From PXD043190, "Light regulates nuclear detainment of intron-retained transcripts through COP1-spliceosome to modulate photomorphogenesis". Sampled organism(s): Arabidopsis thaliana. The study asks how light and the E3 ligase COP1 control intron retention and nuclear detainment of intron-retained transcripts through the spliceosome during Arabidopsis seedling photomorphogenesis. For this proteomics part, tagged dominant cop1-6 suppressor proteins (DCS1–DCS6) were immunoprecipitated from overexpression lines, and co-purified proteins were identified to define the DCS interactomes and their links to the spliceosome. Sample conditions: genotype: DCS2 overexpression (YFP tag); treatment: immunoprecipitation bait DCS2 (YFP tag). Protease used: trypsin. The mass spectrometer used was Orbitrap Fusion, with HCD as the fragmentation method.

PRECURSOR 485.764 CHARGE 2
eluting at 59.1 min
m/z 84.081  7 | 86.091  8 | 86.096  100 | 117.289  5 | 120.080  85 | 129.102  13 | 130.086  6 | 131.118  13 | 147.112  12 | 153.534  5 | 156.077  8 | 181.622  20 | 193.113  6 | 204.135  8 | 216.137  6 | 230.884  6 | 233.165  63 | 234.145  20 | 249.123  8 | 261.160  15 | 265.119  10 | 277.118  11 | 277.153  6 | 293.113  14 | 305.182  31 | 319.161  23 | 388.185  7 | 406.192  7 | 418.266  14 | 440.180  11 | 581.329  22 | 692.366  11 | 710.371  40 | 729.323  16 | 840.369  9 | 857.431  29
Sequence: LFEYIASK
Est. probability: 99%
PTMs: none; Matched intensity: 75%; Bond coverage: 6 of 7; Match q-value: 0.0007; Species: Arabidopsis thaliana; Neutral mass: 969.513 Da
Identified fragments: y1+ at 147.112; y2+ at 234.145; y3+ at 305.182; y4+ at 418.266; y5+ at 581.329; y6+ at 710.371; b2+ at 261.160; y1-H2O+ at 129.102; y1-NH3+ at 130.086; y2-H2O+ at 216.137; y6-H2O+ at 692.366; a2+ at 233.165; int. FE-CO at 249.123; int. EY-CO at 265.119; int. FE at 277.118; int. YI at 277.153; int. EY at 293.113; int. FEY at 440.180; immonium K-NH3 at 84.081; immonium L/I at 86.096; immonium F at 120.080